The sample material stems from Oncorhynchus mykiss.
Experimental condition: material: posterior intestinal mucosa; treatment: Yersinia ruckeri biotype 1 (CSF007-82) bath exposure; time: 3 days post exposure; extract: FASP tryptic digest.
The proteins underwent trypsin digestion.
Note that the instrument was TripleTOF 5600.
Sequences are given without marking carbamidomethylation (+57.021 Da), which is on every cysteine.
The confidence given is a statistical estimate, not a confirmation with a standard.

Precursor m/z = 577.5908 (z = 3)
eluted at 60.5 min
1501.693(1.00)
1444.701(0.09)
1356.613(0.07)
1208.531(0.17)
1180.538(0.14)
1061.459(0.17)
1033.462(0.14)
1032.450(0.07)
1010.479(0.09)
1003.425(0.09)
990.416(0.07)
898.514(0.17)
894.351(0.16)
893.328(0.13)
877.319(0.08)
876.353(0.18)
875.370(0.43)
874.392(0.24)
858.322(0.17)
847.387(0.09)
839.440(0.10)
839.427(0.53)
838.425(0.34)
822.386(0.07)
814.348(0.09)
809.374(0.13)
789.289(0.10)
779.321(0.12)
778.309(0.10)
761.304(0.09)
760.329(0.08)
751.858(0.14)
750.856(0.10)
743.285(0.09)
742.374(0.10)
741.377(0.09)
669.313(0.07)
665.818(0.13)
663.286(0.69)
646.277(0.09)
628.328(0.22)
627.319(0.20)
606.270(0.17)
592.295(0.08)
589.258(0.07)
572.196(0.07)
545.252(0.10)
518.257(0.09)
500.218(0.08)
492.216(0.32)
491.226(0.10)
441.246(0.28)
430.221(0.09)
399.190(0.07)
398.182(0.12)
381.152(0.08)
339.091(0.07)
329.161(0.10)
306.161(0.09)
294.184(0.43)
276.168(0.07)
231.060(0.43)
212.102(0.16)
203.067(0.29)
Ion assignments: 294.18 -> y(2) +FK | 441.25 -> y(3) +F | 627.32 -> y(4) +W | 741.38 -> y(5) +N | 838.43 -> y(6) +P | 1010.48 -> y(8) +GD | 750.86 -> y(12)^2+ | 231.06 -> b(2) +DD | 778.31 -> b(7) | 893.33 -> b(8) +D | 276.17 -> y(2)-18 | 381.15 -> b(7)-17^2+ | 203.07 -> a(2) | 398.18 -> internal PNW | 492.22 -> internal YRGD | 545.25 -> internal PNWF
Proposed peptide: DDGNYRGDPNWFFK (99%)
Mods: none; Chemical formula: C79H103N21O24; Calculated monoisotopic mass: 1729.7485 Da; Mass error: +1.2 ppm; Bonds covered: 8 of 13; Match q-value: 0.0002; Source protein: Transgelin (GSONMT00078604001, A0A060VVF4); Protein positions: 139-152; Taxon: Oncorhynchus mykiss; Precursor neutral mass: 1729.751 Da; Residues the ladder does not order: G3-R6, F13-K14